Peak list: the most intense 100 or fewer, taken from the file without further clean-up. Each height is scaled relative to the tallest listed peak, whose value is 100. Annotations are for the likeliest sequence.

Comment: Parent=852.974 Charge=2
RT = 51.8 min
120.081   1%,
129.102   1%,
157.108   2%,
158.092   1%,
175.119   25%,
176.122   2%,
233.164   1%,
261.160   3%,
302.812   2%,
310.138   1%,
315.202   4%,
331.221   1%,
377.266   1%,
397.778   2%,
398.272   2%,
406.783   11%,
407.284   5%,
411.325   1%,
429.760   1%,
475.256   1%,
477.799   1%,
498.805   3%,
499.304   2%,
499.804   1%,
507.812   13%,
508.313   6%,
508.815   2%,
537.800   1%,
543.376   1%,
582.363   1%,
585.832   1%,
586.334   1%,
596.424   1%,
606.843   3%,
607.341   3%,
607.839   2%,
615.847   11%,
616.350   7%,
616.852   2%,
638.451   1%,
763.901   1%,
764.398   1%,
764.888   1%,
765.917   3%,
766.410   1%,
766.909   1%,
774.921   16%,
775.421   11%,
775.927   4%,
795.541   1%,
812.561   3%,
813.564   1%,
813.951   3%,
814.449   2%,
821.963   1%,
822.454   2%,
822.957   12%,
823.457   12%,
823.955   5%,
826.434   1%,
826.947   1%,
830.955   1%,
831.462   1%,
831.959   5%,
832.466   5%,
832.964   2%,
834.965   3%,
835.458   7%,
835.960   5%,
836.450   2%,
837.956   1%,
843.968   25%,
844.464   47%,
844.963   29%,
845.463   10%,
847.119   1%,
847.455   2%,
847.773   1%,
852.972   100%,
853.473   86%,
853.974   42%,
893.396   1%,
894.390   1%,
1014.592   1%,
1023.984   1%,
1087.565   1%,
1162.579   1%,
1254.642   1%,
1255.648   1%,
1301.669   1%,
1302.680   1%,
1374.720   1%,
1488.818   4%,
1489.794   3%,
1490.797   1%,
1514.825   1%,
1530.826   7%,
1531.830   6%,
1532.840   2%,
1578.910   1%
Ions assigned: imm. F = 120.08, y1-H2O = 157.11, y1-NH3 = 158.09, y1 = 175.12, y1 13C = 176.12, a2 = 233.16, b2 = 261.16, y2 = 331.22, b4 = 475.26, y8-H2O(2+) = 498.81, y8-H2O(2+) 13C = 499.30, y8-H2O(2+) 13C2 = 499.80, y8(2+) = 507.81, y8(2+) 13C = 508.31, y8(2+) 13C2 = 508.82, y4 = 543.38, y10-H2O(2+) = 606.84, y10-NH3(2+) = 607.34, y10-NH3(2+) 13C = 607.84, y10(2+) = 615.85, y10(2+) 13C = 616.35, y10(2+) 13C2 = 616.85, b13(2+) = 765.92, y6-NH3 = 795.54, y6 = 812.56, y6 13C = 813.56, p-H2O(2+) = 843.97, p-NH3(2+) = 844.46, p-NH3(2+) 13C = 844.96, p-NH3(2+) 13C2 = 845.46, p(2+) = 852.97, p(2+) 13C = 853.47, p(2+) 13C2 = 853.97, b8 = 893.40, b10 = 1162.58, b12 = 1374.72, b13 = 1530.83, b13 13C = 1531.83, b13 13C2 = 1532.84
Sequence: IFVDTDSDIRLVRR
Certainty: 99%
Other candidates: none in contention
Mods: none; Molecular formula: C74H125N23O23; Monoisotopic mass: 1703.9319 Da; Matched intensity: 74%; Cleavages seen: 7 of 13; Taxon: Mus musculus

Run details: In terms of species, the sample is from Mus musculus. The sample: strain: NRAS-mutated mouse melanoma cells; material: cultured melanoma cells; medium: HAM F-12 with 10% fetal bovine serum; extract: anti-ARAF immunoprecipitation, on-bead tryptic digest. The peptides come from proteins digested with trypsin. Setup: Q Exactive HF-X, HCD.